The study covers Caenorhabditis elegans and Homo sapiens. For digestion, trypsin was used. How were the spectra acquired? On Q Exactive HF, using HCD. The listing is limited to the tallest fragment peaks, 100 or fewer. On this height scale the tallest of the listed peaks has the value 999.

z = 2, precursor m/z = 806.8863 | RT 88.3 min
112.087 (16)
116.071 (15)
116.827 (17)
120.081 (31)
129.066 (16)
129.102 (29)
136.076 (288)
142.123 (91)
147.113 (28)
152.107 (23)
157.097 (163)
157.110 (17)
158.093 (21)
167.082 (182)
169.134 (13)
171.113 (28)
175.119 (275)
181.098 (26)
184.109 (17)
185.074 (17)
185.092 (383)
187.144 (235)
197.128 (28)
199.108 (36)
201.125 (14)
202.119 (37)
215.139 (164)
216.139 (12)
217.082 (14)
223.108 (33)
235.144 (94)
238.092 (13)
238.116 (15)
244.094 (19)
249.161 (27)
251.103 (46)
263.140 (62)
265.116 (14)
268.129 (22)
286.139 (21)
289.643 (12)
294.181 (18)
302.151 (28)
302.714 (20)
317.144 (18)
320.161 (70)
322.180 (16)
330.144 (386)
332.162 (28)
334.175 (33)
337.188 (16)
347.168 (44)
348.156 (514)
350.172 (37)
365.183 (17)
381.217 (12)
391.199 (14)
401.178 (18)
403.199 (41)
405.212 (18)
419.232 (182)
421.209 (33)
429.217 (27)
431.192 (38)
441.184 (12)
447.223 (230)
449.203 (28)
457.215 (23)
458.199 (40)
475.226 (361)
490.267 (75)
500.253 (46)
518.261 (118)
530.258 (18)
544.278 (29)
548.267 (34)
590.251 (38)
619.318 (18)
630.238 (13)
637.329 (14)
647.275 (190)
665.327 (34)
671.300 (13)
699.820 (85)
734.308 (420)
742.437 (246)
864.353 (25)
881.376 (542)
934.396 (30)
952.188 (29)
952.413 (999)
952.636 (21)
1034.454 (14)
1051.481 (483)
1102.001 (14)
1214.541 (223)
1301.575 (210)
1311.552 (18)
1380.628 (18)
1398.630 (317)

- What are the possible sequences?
  ITPSYVAFSGDQGDR
Confidence: secure

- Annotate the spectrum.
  {"175.119": "y1", "347.168": "y3", "475.226": "y4", "590.251": "y5", "647.275": "y6", "734.308": "y7", "881.376": "y8", "952.413": "y9", "1051.481": "y10", "1214.541": "y11", "1301.575": "y12", "1398.630": "y13", "699.820": "y13++", "215.139": "b2", "157.110": "y1-H2O", "158.093": "y1-NH3", "330.144": "y3-NH3", "457.215": "y4-H2O", "458.199": "y4-NH3", "864.353": "y8-NH3", "934.396": "y9-H2O", "1034.454": "y10-NH3", "1380.628": "y13-H2O", "197.128": "b2-H2O", "294.181": "b3-H2O", "381.217": "b4-H2O", "544.278": "b5-H2O", "187.144": "a2", "157.097": "internal PS-CO", "167.082": "internal PS-H2O", "171.113": "internal VA", "181.098": "internal TP-H2O", "185.092": "internal PS", "199.108": "internal TP", "223.108": "internal SY-CO", "235.144": "internal YV-CO", "244.094": "internal DQ", "251.103": "internal SY", "263.140": "internal YV", "268.129": "internal TPS-H2O", "286.139": "internal TPS", "332.162": "internal SYV-H2O", "334.175": "internal YVA", "348.156": "internal PSY", "350.172": "internal SYV", "405.212": "internal VAFS", "421.209": "internal SYVA", "447.223": "internal PSYV", "449.203": "internal TPSY", "518.261": "internal PSYVA", "665.327": "internal PSYVAF", "112.087": "imm(R-NH3)", "120.081": "imm(F)", "136.076": "imm(Y)"}

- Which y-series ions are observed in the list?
  y1, y3, y4, y5, y6, y7, y8, y9, y10, y11, y12 and y13.

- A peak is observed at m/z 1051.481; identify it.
  That's y10 at m/z 1051.481, in other words the last 10 residues (VAFSGDQGDR), charge 1+.

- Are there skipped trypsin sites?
  None present.